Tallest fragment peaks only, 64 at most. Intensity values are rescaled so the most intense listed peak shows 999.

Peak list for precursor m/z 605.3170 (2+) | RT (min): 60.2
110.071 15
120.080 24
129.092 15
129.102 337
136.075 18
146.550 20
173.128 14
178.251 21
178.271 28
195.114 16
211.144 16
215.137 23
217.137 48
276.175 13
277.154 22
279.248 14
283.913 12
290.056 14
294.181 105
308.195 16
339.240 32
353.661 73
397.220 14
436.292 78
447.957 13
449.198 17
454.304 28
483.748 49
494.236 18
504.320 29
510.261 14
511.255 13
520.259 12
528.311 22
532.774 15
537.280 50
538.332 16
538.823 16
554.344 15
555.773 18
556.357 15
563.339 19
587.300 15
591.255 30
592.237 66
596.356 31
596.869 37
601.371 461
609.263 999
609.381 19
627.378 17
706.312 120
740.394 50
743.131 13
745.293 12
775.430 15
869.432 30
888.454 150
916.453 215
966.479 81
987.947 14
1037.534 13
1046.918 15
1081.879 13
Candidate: RSYSDPPLKF - 99%
Mods: none; Monoisotopic mass: 1208.6190 Da; Precursor mass error: +0.4 ppm; Intensity explained: 67%; Bond coverage: 5 of 9; Taxon: Homo sapiens; Observed mass: 1208.619 Da
Matched peaks: imm(F) 120.080, imm(Y) 136.075, int PP 195.114, int PL 211.144, y2-NH3 277.154, y2 294.181, int PPL 308.195, int PLK 339.240, b6++ 353.661, int PPLK 436.292, y8++ 483.748, b4 494.236, y4 504.320, b5-H2O 591.255, b5-NH3 592.237, y5 601.371, b5 609.263, b6 706.312, a8 888.454, b8 916.453

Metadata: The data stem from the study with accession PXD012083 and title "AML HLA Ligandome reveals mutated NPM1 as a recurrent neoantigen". The origin of the sample is Homo sapiens. The sample: clinical group: acute myeloid leukemia; extract: HLA-bound peptides (immunoprecipitation). Sample preparation did not include digestion with a protease. Precursors were fragmented using HCD.